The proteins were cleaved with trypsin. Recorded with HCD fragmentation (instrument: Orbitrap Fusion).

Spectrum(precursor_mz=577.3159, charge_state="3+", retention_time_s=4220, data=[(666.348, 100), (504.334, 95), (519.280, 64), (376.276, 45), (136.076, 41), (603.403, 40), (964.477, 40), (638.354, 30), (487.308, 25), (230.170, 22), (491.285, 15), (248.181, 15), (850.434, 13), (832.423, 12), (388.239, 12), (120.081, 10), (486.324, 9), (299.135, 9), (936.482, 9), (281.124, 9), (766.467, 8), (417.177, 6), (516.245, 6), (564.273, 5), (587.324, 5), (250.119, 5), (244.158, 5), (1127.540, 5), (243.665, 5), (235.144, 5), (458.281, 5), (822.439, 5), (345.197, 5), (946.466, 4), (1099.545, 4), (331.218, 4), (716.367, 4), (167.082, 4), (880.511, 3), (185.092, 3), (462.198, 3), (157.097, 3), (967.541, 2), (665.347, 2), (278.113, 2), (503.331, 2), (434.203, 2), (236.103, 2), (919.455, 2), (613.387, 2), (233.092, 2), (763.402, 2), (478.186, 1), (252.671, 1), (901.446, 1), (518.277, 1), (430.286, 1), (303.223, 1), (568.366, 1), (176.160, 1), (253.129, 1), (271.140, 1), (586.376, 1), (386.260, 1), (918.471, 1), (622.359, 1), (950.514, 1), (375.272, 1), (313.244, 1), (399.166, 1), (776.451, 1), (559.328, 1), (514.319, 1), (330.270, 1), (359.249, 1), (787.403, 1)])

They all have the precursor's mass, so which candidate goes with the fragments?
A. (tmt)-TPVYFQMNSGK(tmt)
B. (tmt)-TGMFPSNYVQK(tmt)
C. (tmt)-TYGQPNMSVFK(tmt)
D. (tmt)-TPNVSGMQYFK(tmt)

(B)

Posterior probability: 99%
Peak labels:
y1 376.28
y2 504.33
y2++ 252.67
y3 603.40
y4 766.47
y5 880.51
y6 967.54
b1 331.22
b2 388.24
b3 519.28
b4 666.35
b5 763.40
b6 850.43
b7 964.48
b8 1127.54
y1-NH3 359.25
y2-H2O 486.32
y2-NH3 487.31
y2-NH3++ 244.16
y3-NH3 586.38
y6-NH3 950.51
b6-H2O 832.42
b7-H2O 946.47
a1 303.22
a3 491.29
a4 638.35
a6 822.44
a7 936.48
a8 1099.55
internal PS-CO 157.10
internal PS-H2O 167.08
internal PS 185.09
internal NY-CO 250.12
internal NY 278.11
internal PSN-H2O 281.12
internal PSN 299.14
internal PSNY 462.20
imm(F) 120.08
imm(Y) 136.08
cleaved tag 230.17